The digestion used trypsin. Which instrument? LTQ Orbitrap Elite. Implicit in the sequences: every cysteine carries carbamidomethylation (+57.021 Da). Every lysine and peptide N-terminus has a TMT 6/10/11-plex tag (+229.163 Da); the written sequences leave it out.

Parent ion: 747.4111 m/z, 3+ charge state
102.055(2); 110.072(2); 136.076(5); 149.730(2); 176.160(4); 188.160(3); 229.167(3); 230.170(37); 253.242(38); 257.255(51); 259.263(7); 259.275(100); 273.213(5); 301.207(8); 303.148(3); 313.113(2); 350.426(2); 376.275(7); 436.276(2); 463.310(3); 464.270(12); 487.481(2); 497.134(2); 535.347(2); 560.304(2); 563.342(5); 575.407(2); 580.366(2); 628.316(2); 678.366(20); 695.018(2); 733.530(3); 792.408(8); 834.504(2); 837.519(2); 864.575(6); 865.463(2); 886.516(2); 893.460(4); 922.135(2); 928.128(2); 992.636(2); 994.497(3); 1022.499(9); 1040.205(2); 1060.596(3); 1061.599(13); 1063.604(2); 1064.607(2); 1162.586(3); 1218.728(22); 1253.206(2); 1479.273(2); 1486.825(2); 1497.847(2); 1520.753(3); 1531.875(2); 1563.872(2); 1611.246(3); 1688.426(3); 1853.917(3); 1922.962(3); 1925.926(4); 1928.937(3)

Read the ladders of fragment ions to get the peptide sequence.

Neutral precursor mass: 2239.211 Da, from m/z 747.4111 at charge 3+.

y ladder, starting at 19.018 for water plus a proton, read from the C-terminus:
y1 376.275: +357.257 = K(+229.16)
y2 733.530: +357.255 = K(+229.16)
y3 864.575: +131.045 = M
y4 992.636: +128.061 = Q
y6 1218.728: +226.092 = possibly E + P (order not shown)
Gap between the last y ion and the whole peptide (MH+): 1021.49 = unidentified residues

With a proton (1.007) as the starting point, the b ladder from the N-terminus reads:
b1 301.207: +300.200 = A with the terminal +229.16
b2 464.270: +163.063 = Y
b3 563.342: +99.072 = V
b4 678.366: +115.024 = D
b5 792.408: +114.042 = N
b6 893.460: +101.052 = T
b7 1022.499: +129.039 = E

These steps get as far as AYVDNTE<226.092>QMKK, leaving the gaps open.

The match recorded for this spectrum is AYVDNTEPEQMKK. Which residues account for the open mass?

PE accounts for the 226.092 gap (calc. 226.095).
Total: 2239.213 Da calculated, 2239.211 Da from the precursor.

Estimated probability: 0.99
Fragment assignments: E immonium (102.06), Y immonium (136.08), intact tag (230.17), a1+ (273.21), b1+ (301.21), y1+ (376.28), a2+ (436.28), b2+ (464.27), a3+ (535.35), b3+ (563.34), b4+ (678.37), y2+ (733.53), b5+ (792.41), y3+ (864.58), a6+ (865.46), b6+ (893.46), y4+ (992.64), a7+ (994.50), b7+ (1022.50), y6+ (1218.73)